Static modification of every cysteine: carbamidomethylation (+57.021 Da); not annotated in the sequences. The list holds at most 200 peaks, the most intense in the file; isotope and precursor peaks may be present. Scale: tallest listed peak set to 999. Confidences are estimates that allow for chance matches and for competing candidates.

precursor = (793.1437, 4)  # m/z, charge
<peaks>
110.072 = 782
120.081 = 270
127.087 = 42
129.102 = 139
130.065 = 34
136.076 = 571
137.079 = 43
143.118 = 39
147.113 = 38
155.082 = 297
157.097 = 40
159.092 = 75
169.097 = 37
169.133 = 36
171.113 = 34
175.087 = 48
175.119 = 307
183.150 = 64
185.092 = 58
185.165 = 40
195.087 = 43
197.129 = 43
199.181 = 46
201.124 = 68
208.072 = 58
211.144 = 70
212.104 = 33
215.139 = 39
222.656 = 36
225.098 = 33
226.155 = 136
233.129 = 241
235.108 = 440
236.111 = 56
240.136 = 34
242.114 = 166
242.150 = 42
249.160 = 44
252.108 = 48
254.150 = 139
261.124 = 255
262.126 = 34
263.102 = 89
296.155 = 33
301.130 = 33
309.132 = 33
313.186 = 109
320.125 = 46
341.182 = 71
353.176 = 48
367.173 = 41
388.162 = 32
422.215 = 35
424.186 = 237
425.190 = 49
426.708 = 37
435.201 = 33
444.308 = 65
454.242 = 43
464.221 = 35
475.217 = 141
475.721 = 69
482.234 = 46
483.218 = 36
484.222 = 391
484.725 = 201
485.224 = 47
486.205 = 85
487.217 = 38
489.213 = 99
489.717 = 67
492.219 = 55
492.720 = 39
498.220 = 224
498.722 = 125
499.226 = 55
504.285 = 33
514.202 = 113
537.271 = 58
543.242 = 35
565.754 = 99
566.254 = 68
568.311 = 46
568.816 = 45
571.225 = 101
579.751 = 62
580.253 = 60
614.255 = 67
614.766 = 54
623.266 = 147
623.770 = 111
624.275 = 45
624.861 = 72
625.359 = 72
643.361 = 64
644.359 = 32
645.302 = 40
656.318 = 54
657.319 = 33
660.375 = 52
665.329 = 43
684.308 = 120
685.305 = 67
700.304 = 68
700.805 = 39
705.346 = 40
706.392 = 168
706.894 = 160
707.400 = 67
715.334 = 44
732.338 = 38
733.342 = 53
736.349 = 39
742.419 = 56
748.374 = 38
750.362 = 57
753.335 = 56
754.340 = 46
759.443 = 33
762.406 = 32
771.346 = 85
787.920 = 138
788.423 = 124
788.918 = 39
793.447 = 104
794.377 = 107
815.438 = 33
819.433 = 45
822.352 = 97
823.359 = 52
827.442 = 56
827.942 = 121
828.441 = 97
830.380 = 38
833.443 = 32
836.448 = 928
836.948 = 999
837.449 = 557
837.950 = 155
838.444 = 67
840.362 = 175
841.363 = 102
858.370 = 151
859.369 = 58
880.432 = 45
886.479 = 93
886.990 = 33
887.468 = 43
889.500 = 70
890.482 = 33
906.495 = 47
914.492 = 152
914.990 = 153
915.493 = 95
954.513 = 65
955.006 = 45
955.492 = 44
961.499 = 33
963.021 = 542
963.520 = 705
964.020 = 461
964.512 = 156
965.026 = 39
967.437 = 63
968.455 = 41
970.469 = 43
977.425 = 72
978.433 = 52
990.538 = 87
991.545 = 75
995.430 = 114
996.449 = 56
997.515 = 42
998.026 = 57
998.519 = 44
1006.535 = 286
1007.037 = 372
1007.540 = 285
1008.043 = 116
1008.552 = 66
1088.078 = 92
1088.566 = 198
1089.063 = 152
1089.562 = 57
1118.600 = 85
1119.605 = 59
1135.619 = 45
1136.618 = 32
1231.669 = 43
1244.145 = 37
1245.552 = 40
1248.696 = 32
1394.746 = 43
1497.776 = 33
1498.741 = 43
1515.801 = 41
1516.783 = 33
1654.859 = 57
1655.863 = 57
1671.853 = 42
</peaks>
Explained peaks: 110.072 (imm. H), 120.081 (imm. F), 127.087 (internal PG-CO), 129.102 (internal GV-CO), 136.076 (imm. Y), 137.079 (imm. Y isotope), 143.118 (internal GL-CO), 155.082 (internal PG), 157.097 (internal GV), 169.133 (internal VP-CO), 171.113 (internal GL), 175.119 (y1+), 185.092 (internal SP), 195.087 (internal GH), 197.129 (internal VP), 201.124 (internal LS), 222.656 (y3++), 225.098 (internal SH), 233.129 (internal PY-CO), 235.108 (a2+), 236.111 (a2+ isotope), 242.114 (internal SPG), 242.150 (internal LQ), 252.108 (internal GGH), 254.150 (internal PGV), 261.124 (internal PY), 262.126 (internal PY isotope), 263.102 (b2+), 301.130 (internal HY), 309.132 (internal GGHG), 320.125 (b3+), 341.182 (internal SPGV), 388.162 (internal SHY), 424.186 (internal PYY), 425.190 (internal PYY isotope), 444.308 (y3+), 489.213 (b10-H2O++), 489.717 (b10-H2O++ isotope), 498.220 (b10++), 498.722 (b10++ isotope), 499.226 (b10++ 2nd isotope), 504.285 (y8++), 514.202 (b5+), 537.271 (internal PYYL), 568.311 (y9++), 568.816 (y9++ isotope), 571.225 (b6+), 579.751 (b11++), 580.253 (b11++ isotope), 614.255 (b12-H2O++), 623.266 (b12++), 623.770 (b12++ isotope), 624.275 (b12++ 2nd isotope), 624.861 (y10++), 625.359 (y10++ isotope), 643.361 (y5-NH3+), 644.359 (y5-NH3+ isotope), 656.318 (a7+), 657.319 (a7+ isotope), 660.375 (y5+), 665.329 (internal PYYLQ), 684.308 (b7+), 700.304 (b14++), 700.805 (b14++ isotope), 706.392 (y11++), 706.894 (y11++ isotope), 707.400 (y11++ 2nd isotope), 742.419 (y6-NH3+), 753.335 (b8-H2O+), 754.340 (b8-H2O+ isotope), 759.443 (y6+), 771.346 (b8+), 787.920 (y12++), 788.423 (y12++ isotope), 788.918 (y12++ 2nd isotope), 827.442 (y13-H2O++), 827.942 (y13-NH3++), 828.441 (y13-NH3++ isotope), 830.380 (a9+), 836.448 (y13++), 836.948 (y13++ isotope), 837.449 (y13++ 2nd isotope), 837.950 (y13++ 3rd isotope), 840.362 (b9-H2O+), 841.363 (b9-H2O+ isotope), 858.370 (b9+), 859.369 (b9+ isotope), 889.500 (y7-NH3+), 914.492 (y15++), 914.990 (y15++ isotope), 915.493 (y15++ 2nd isotope), 954.513 (y16-NH3++), 963.021 (y16++), 963.520 (y16++ isotope), 964.020 (y16++ 2nd isotope), 967.437 (a10+), 977.425 (b10-H2O+), 978.433 (b10-H2O+ isotope), 990.538 (y8-NH3+), 991.545 (y8-NH3+ isotope), 995.430 (b10+), 997.515 (y17-H2O++), 998.026 (y17-NH3++), 998.519 (y17-NH3++ isotope), 1006.535 (y17++), 1007.037 (y17++ isotope), 1007.540 (y17++ 2nd isotope), 1008.043 (y17++ 3rd isotope), 1088.078 (y18++), 1118.600 (y9-NH3+), 1119.605 (y9-NH3+ isotope), 1135.619 (y9+), 1136.618 (y9+ isotope), 1231.669 (y10-NH3+), 1248.696 (y10+), 1394.746 (y11-NH3+), 1654.859 (y13-NH3+), 1655.863 (y13-NH3+ isotope)
Putative peptide: DFGGHGLSSHYSPGVPYYLQTFVSEIRR (0.99)
Mods: none; Chemical formula: C145H209N39O42; Precursor error: +1.2 ppm; Explained intensity: 76%; Backbone bonds with an ion: 22 of 27; Observed mass: 3168.546 Da

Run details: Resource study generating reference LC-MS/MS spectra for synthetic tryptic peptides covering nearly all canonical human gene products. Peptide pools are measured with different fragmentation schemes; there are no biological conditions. The sample: run type: standard. Ion dissociation was performed by HCD. Material: synthetic peptides.